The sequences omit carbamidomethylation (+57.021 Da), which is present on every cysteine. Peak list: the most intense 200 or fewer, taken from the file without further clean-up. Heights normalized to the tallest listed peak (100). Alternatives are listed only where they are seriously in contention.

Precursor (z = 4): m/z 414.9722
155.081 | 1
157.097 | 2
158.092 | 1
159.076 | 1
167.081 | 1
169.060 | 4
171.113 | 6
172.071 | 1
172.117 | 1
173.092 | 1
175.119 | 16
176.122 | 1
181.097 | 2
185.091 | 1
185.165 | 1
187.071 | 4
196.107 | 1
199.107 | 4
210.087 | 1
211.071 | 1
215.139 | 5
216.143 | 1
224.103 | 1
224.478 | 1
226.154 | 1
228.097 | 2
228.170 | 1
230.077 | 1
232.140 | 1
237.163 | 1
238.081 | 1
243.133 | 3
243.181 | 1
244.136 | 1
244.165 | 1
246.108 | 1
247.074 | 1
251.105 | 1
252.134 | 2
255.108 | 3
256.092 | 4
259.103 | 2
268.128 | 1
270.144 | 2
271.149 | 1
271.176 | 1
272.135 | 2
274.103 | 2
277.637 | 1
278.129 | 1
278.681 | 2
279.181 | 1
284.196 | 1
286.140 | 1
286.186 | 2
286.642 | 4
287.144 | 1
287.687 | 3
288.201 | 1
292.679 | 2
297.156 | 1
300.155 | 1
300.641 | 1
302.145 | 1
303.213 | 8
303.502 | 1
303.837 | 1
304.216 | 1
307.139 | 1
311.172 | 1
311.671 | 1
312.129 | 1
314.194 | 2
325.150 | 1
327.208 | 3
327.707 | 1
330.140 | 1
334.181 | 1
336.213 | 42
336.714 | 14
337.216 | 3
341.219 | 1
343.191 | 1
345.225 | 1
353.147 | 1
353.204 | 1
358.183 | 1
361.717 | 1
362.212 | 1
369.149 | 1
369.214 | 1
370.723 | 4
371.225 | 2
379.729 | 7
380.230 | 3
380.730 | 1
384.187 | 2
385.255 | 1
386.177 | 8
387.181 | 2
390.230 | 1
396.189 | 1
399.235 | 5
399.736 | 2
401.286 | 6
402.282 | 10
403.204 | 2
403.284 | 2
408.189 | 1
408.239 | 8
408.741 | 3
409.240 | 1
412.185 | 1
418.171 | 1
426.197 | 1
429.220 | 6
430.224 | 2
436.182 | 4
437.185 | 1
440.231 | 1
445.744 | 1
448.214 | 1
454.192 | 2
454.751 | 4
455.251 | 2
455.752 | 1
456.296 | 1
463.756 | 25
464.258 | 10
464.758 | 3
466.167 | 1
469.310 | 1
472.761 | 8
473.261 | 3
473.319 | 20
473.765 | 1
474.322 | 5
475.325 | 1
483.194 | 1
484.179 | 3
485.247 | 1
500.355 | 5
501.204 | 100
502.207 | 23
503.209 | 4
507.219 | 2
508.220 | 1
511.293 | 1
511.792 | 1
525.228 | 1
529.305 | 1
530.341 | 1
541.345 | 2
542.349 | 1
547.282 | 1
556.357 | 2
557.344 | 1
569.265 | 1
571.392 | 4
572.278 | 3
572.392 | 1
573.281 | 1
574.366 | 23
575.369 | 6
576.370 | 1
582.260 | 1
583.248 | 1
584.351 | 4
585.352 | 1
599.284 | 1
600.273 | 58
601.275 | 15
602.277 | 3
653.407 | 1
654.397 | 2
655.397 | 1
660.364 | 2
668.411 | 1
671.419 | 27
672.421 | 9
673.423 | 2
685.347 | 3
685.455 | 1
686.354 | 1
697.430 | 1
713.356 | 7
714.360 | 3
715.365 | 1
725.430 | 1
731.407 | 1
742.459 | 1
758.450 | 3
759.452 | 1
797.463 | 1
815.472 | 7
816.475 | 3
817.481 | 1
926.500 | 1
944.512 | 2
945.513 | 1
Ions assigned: 175.119: y1 +R, 303.213: y2 +K, 402.282: y3 +V, 473.319: y4 +A, 237.163: y4^2, 574.366: y5 +T, 287.687: y5^2, 671.419: y6 +P, 336.213: y6^2, 224.478: y6^3, 758.450: y7 +S, 379.729: y7^2, 815.472: y8 +G, 408.239: y8^2, 944.512: y9 +E, 472.761: y9^2, 529.305: y10^2 +I, 353.204: y10^3, 272.135: b2 +DR, 386.177: b4 +GG, 501.204: b5 +D, 251.105: b5^2, 600.273: b6 +V, 300.641: b6^2, 713.356: b7 +I, 158.092: y1-NH3, 286.186: y2-NH3, 385.255: y3-NH3, 456.296: y4-NH3, 556.357: y5-H2O, 557.344: y5-NH3, 278.681: y5-H2O^2, 653.407: y6-H2O, 654.397: y6-NH3, 327.208: y6-H2O^2, 370.723: y7-H2O^2, 797.463: y8-H2O, 399.235: y8-H2O^2, 926.500: y9-H2O, 463.756: y9-H2O^2, 255.108: b2-NH3, 312.129: b3-NH3, 369.149: b4-NH3, 483.194: b5-H2O, 484.179: b5-NH3, 582.260: b6-H2O, 583.248: b6-NH3, 358.183: a4, 572.278: a6, 155.081: internal TA-H2O, 157.097: internal SP-CO, 159.076: internal EG-CO, 167.081: internal SP-H2O, 169.060: internal EG-H2O, 171.113: internal AV, 173.092: internal TA, 181.097: internal PT-H2O, 185.091: internal SP, 187.071: internal EG, 199.107: internal PT, 215.139: internal IE-CO, 228.170: internal VK, 230.077: internal GGD, 243.133: internal IE, 252.134: internal PTA-H2O, 256.092: internal EGS-H2O, 268.128: internal SPT-H2O, 270.144: internal PTA, 271.149: internal RGG, 274.103: internal EGS, 286.140: internal SPT, 300.155: internal IEG, 369.214: internal PTAV, 172.117: internal AV 13C, 176.122: y1 13C, 216.143: internal IE-CO 13C, 244.136: internal IE 13C, 279.181: y5-H2O^2 13C, 304.216: y2 13C, 327.707: y6-H2O^2 13C, 336.714: y6^2 13C, 337.216: y6^2 13C2, 371.225: y7-H2O^2 13C, 380.230: y7^2 13C, 380.730: y7^2 13C2, 387.181: b4 13C, 399.736: y8-H2O^2 13C, 403.284: y3 13C, 408.741: y8^2 13C, 409.240: y8^2 13C2, 464.258: y9-H2O^2 13C, 464.758: y9-H2O^2 13C2, 473.261: y9^2 13C, 473.765: y9^2 13C2, 474.322: y4 13C, 475.325: y4 13C2, 502.207: b5 13C, 503.209: b5 13C2, 573.281: a6 13C, 575.369: y5 13C, 576.370: y5 13C2, 601.275: b6 13C, 602.277: b6 13C2, 655.397: y6-NH3 13C, 672.421: y6 13C, 673.423: y6 13C2, 714.360: b7 13C, 715.365: b7 13C2, 759.452: y7 13C, 816.475: y8 13C, 817.481: y8 13C2, 945.513: y9 13C
Candidate: DRGGDVIEGSPTAVKR - 99%
Modifications: none
Monoisotopic mass: 1655.8591 Da
Mass error: +0.4 ppm
Explained intensity: 84%

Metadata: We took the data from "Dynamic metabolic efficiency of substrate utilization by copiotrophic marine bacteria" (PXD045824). Species in the dataset: Alteromonas macleodii and Ruegeria pomeroyi DSS-3. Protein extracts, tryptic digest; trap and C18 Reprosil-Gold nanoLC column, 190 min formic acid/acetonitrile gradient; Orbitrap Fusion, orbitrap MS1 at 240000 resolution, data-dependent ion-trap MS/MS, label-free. Conditions of this sample: strain: DSS-3; material: cells; medium: acetate. Proteolytic enzyme: trypsin. MS/MS acquired on Orbitrap Fusion.